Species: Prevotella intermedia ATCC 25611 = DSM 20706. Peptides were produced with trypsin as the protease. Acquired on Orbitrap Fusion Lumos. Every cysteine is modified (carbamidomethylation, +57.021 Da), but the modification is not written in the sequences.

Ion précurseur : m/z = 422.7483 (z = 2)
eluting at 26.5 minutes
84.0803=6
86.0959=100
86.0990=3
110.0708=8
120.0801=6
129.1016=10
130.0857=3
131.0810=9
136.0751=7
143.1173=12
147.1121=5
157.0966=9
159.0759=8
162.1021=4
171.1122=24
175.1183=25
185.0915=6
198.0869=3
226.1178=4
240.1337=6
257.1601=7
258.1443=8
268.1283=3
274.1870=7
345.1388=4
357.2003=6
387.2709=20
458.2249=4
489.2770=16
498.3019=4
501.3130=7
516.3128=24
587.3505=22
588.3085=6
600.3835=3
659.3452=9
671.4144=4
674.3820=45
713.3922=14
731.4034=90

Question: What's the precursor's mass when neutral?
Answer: 843.482 Da, the result of (m/z minus 1.00728) times 2.

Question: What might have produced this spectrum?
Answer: {"LGSAELVR": "99%"}

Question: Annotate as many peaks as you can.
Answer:
* 175.1183 = y1
* 274.1870 = y2
* 387.2709 = y3
* 516.3128 = y4
* 587.3505 = y5
* 674.3820 = y6
* 731.4034 = y7
* 171.1122 = b2
* 258.1443 = b3
* 458.2249 = b5
* 257.1601 = y2-NH3
* 498.3019 = y4-H2O
* 713.3922 = y7-H2O
* 357.2003 = y7-H2O^2
* 240.1337 = b3-H2O
* 143.1173 = a2
* 131.0810 = internal-SA-CO
* 159.0759 = internal-SA
* 345.1388 = internal-GSAE
* 86.0959 = imm. L/I

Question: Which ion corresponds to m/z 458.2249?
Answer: That's b5 at m/z 458.2249, in other words the first 5 residues (LGSAE), charge 1+.

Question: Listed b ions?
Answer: b2, b3 and b5.

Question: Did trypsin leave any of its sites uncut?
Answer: None present.